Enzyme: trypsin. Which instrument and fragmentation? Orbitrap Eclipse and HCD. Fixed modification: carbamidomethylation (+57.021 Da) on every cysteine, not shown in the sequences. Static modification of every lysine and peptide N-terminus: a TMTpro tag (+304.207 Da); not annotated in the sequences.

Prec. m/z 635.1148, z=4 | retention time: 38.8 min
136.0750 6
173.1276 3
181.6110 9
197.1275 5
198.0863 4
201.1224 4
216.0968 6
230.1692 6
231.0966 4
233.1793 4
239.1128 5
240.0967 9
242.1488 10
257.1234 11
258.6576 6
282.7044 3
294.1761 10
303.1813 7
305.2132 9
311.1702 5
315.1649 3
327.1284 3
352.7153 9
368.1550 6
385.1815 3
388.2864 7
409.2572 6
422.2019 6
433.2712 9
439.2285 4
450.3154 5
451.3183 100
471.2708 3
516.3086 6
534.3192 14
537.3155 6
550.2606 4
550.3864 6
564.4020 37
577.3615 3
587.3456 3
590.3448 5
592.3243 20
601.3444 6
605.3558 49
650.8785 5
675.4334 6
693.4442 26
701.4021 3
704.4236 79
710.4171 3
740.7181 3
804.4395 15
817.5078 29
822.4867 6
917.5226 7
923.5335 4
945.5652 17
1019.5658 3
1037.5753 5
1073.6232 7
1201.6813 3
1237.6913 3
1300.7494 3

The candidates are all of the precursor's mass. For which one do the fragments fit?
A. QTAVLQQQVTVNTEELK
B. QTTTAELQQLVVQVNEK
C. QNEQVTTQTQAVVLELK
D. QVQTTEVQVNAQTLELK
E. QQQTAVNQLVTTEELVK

A

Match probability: 99%
Assigned peaks:
int. VT-CO	173.1276
int. NT-H2O	198.0863
int. VT	201.1224
int. NT	216.0968
int. TE	231.0966
int. LQ	242.1488
int. QQ	257.1234
y2++	282.7044
cleaved tag	305.2132
int. TVN	315.1649
int. QQQ	385.1815
b1	433.2712
y1	451.3183
b2-H2O	516.3086
b2	534.3192
y2	564.4020
a3	577.3615
b3-H2O	587.3456
b3	605.3558
y3-H2O	675.4334
y3	693.4442
b4	704.4236
b5	817.5078
y4	822.4867
y5	923.5335
b6	945.5652
y6-H2O	1019.5658
y6	1037.5753
b7	1073.6232
b8	1201.6813
y8	1237.6913
b9	1300.7494